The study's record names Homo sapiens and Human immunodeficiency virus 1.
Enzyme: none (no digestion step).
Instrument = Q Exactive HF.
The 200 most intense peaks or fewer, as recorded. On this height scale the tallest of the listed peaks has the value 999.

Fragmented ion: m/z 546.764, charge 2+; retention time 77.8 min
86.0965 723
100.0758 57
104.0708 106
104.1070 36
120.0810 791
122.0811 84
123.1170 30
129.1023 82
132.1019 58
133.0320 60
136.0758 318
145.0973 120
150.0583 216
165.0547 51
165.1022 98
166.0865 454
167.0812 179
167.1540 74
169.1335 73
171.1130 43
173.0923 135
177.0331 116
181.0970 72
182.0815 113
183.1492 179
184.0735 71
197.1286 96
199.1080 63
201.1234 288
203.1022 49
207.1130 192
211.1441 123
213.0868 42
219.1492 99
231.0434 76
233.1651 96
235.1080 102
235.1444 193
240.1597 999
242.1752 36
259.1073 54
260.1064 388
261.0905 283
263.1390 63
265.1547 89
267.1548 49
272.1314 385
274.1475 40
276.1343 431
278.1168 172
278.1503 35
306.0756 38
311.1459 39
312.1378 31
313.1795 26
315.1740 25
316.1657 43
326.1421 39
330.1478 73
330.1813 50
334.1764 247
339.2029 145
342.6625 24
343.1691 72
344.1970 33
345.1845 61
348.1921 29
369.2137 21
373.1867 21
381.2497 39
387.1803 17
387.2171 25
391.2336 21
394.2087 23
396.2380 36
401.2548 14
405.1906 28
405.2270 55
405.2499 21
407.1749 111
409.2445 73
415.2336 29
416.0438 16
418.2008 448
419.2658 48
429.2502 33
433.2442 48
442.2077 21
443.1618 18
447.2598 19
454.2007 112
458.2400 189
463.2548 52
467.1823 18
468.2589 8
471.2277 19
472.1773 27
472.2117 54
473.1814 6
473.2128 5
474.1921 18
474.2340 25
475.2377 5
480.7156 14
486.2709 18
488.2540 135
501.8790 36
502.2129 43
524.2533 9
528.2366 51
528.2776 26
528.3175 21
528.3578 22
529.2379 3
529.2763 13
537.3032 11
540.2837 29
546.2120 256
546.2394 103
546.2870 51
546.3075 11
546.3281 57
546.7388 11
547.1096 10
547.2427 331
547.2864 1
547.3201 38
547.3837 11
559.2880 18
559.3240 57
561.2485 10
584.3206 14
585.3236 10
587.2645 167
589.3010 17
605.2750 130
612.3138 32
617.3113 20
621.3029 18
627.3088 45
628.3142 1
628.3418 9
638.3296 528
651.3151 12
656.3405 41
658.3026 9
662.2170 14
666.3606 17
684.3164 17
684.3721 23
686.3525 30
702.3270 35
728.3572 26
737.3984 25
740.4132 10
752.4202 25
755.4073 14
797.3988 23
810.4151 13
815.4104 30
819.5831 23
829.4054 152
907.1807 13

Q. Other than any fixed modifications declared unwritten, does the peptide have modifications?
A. No, there is none to report.

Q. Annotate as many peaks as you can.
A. 150.0583 y1 +M, 278.1168 y2 +Q, 488.2540 y4 +PI, 589.3010 y5 +T, 686.3525 y6 +P, 276.1343 b2 +FQ, 407.1749 b3 +M, 605.2750 b5 +PT, 702.3270 b6 +P, 815.4104 b7 +I, 260.1064 y2-H2O, 261.0905 y2-NH3, 471.2277 y4-NH3, 259.1073 b2-NH3, 587.2645 b5-H2O, 684.3164 b6-H2O, 797.3988 b7-H2O, 312.1378 int MPT-H2O, 330.1478 int MPT, 339.2029 int PIQ, 409.2445 int PTPI, 537.3032 int PTPIQ, 86.0965 Imm-L/I, 120.0810 Imm-F

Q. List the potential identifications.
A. {"FQMPTPIQM": 0.99}

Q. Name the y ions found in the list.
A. y1, y2, y4, y5 and y6.

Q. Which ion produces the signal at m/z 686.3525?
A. At m/z 686.3525: y6, corresponding to the last 6 residues (PTPIQM), charge 1+.